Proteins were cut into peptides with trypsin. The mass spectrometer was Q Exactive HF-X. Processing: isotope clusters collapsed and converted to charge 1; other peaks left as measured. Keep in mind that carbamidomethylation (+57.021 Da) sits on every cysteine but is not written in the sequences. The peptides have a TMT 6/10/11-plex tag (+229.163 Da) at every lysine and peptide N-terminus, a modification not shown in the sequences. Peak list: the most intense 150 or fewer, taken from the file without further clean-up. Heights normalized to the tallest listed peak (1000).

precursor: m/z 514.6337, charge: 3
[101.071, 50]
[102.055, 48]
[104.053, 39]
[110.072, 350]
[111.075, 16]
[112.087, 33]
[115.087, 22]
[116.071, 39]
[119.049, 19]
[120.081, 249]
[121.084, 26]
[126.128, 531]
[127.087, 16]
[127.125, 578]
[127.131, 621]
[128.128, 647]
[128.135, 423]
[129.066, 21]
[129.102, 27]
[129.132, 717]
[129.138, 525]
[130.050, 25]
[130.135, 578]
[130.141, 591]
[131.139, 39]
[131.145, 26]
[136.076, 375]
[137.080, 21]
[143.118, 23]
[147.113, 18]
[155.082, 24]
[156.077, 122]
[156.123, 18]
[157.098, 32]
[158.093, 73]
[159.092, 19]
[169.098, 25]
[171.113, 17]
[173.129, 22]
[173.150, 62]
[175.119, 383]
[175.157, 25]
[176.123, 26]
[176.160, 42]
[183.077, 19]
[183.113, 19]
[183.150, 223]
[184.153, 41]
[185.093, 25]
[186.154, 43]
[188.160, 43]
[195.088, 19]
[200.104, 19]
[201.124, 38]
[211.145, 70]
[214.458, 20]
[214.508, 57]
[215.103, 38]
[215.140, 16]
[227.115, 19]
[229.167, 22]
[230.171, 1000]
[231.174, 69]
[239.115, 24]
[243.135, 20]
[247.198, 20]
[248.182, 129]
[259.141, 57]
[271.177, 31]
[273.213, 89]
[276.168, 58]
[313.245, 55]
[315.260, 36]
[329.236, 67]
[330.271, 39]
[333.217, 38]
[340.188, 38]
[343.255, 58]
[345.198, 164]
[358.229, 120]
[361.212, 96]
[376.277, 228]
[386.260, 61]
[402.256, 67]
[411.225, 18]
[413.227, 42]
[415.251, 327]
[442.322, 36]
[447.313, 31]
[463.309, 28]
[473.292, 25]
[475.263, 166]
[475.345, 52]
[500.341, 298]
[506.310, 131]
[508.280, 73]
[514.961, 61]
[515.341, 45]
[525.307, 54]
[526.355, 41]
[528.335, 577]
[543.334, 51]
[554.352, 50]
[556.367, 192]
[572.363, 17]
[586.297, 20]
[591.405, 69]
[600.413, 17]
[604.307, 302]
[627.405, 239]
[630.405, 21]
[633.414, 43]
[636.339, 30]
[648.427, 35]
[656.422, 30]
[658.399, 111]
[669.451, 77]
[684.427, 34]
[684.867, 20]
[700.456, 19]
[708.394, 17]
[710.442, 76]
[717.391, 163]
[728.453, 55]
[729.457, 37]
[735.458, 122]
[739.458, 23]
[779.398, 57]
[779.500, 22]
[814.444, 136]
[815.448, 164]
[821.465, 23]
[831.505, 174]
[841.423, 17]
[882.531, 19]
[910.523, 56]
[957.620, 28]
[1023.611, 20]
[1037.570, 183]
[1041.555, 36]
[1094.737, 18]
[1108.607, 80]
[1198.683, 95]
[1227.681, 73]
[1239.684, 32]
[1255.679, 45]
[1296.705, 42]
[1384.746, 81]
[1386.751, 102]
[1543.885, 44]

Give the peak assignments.
175.12: y1 +R
276.17: y2 +T
475.26: y4 +AQ
604.31: y5 +E
717.39: y6 +I
814.44: y7 +P
358.23: b1 +Q
415.25: b2 +G
528.34: b3 +I
627.41: b4 +V
728.45: b5 +T
158.09: y1-NH3
259.14: y2-NH3
586.30: y5-H2O
710.44: b5-H2O
500.34: a3
700.46: a5
340.19: int PIE
411.23: int PIEA
101.07: immonium Q
102.06: immonium E
112.09: immonium R-NH3
230.17: whole tag
126.13: reporter
127.13: reporter
127.13: reporter
128.13: reporter
128.14: reporter
129.13: reporter
129.14: reporter
130.14: reporter
130.14: reporter
131.14: reporter
131.15: reporter
176.12: y1 isotope
231.17: whole tag isotope
729.46: b5 isotope

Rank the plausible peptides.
{"QGIVTPIEAQTR": "99%"}

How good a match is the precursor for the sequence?
Compared with the calculated m/z (514.6331), the error amounts to +1.1 ppm.

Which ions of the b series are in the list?
b1, b2, b3, b4 and b5.

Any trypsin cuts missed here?
None were missed.